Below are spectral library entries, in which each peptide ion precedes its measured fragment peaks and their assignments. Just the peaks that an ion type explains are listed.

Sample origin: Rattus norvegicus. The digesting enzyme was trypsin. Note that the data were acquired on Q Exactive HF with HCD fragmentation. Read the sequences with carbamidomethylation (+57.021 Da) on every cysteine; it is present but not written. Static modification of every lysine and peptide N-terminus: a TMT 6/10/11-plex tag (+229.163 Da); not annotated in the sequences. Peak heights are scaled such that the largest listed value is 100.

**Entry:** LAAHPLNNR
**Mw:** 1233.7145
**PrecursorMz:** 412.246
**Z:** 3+
110.0718  100 (immonium H)
485.3304  50 (b3)
613.3427  38 (y5)
230.1705  23 (intact tag)
516.2889  20 (y4)
175.1193  20 (y1)
414.2920  19 (b2)
307.1755  18 (y5^2)
403.2047  17 (y3)
183.1496  10 (int(PL-CO))
622.3879  9 (b4)
343.2541  8 (b1)
594.3895  6 (a4)
315.2592  4 (a1)
457.3322  4 (a3)
158.0922  4 (y1-NH3)
306.1591  4 (int(AHP))
112.0875  3 (immonium R-NH3)
596.3160  3 (y5-NH3)
386.1778  3 (y3-NH3)
311.7009  2 (b4^2)
211.1439  2 (int(PL))
Assignment confidence: 99%

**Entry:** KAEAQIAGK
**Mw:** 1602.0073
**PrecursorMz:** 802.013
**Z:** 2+
230.1709  100 (intact tag)
504.3351  48 (y3)
433.2972  47 (y2)
587.4316  47 (b1)
1016.5872  44 (y8)
816.5176  31 (y6)
787.5087  29 (b3)
376.2758  26 (y1)
986.5974  26 (b5)
1099.6864  25 (b6)
1170.7285  24 (b7)
617.4209  23 (y4)
793.5011  17 (p-NH3^2)
658.4662  16 (b2)
945.5658  13 (y7)
793.0042  12 (p-H2O^2)
745.4763  10 (y5)
858.5587  9 (b4)
585.8751  9 (b7^2)
Assignment confidence: 99%

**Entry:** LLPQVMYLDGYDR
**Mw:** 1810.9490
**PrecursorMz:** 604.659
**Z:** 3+
681.4517  100 (b4)
456.3398  93 (b2)
510.2313  73 (y4)
136.0759  62 (immonium Y)
901.4053  47 (y7)
780.5207  46 (b5)
625.2595  46 (y5)
175.1193  45 (y1)
738.3459  35 (y6)
104.0534  33 (immonium M)
1032.4459  24 (y8)
343.2539  20 (b1)
911.5588  20 (b6)
226.1188  18 (int(PQ))
267.1155  16 (int(MY-CO))
101.0717  10 (immonium Q)
653.4570  10 (a4)
752.5228  10 (a5)
230.1710  9 (intact tag)
273.1212  9 (y2-NH3)
1131.5118  8 (y9)
158.0927  7 (y1-NH3)
112.0870  5 (immonium R-NH3)
295.1112  5 (int(MY))
428.3435  4 (a2)
325.1884  4 (int(PQV))
336.1215  3 (int(DGY))
453.2119  3 (y3)
553.3881  3 (b3)
157.1083  3 (y1-H2O)
Assignment confidence: 99%